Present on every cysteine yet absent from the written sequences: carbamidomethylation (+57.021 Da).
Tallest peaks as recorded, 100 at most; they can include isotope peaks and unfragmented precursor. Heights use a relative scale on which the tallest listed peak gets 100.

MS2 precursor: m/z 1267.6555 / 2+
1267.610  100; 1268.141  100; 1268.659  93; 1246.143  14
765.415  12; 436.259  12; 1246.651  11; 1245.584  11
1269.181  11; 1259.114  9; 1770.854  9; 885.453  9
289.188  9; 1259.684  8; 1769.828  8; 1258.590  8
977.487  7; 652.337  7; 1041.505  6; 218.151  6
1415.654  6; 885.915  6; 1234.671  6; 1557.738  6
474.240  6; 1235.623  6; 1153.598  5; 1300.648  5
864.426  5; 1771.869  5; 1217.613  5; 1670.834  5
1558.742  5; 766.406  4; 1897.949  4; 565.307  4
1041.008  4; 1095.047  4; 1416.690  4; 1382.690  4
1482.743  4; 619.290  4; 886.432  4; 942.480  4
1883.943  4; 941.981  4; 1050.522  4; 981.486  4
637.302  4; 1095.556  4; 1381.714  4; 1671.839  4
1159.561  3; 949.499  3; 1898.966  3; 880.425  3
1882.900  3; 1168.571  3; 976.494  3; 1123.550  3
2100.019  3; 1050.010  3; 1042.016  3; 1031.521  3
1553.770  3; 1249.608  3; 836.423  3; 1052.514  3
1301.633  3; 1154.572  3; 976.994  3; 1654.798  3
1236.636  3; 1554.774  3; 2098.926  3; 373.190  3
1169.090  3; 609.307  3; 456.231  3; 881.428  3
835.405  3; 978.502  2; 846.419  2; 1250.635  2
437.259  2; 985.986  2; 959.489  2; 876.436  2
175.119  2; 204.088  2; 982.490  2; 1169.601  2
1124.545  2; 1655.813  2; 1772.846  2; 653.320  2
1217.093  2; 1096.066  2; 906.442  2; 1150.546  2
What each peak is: y2+ 218.151, y3+ 289.188, y4+ 436.259, y5+ 565.307, y6+ 652.337, y7+ 765.415, y8+ 880.425, y9+ 981.486, y10+ 1052.514, y12+ 1300.648, y13+ 1415.654, y15+ 1670.834, y18++ 949.499, y21++ 1095.047, b5+ 474.240, b6+ 637.302, b9+ 864.426, b12+ 1234.671, b13+ 1381.714, b14+ 1482.743, b15+ 1553.770, b17++ 885.453, b18++ 941.981, b20++ 1050.010, b21++ 1123.550, b5-H2O+ 456.231, b6-H2O+ 619.290, b9-H2O+ 846.419, b10-H2O+ 959.489, b12-NH3+ 1217.613, b12-NH3++ 609.307, b17-H2O++ 876.436, b19-H2O++ 976.494, b20-H2O++ 1041.008, b20-NH3++ 1041.505, b22-NH3++ 1150.546, precursor-NH3++ 1259.114, PFGA internal 373.190, y4+ isotope 437.259, y8+ isotope 881.428, b18++ isotope 942.480, b19-H2O++ isotope 976.994, y9+ isotope 982.490, b20-NH3++ isotope 1042.016, y21++ isotope 1095.556, y21++ 2nd isotope 1096.066, b15+ isotope 1554.774, y15+ isotope 1671.839
Likeliest peptide: TPFGAYGGLLK(+14.02)DFTATDLSEFAAK
ID confidence: 0.90
PTMs: methylation on K11 | Molecular formula: C118H176N26O36 | Calculated mass: 2533.2741 Da | Intensity explained: 29% | Bonds covered: 16 of 23 | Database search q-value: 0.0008 | Protein match: 3-ketoacyl-CoA thiolase, mitochondrial (ACAA2, P42765) | Measured neutral mass: 2533.296 Da

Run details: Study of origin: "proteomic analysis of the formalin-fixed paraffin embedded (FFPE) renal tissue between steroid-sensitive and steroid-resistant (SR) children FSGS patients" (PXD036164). This one is from Homo sapiens. The sample: material: kidney biopsy, formalin-fixed paraffin-embedded; clinical group: focal segmental glomerulosclerosis (children). Protease used: trypsin. How were the spectra acquired? On Q Exactive HF, using HCD.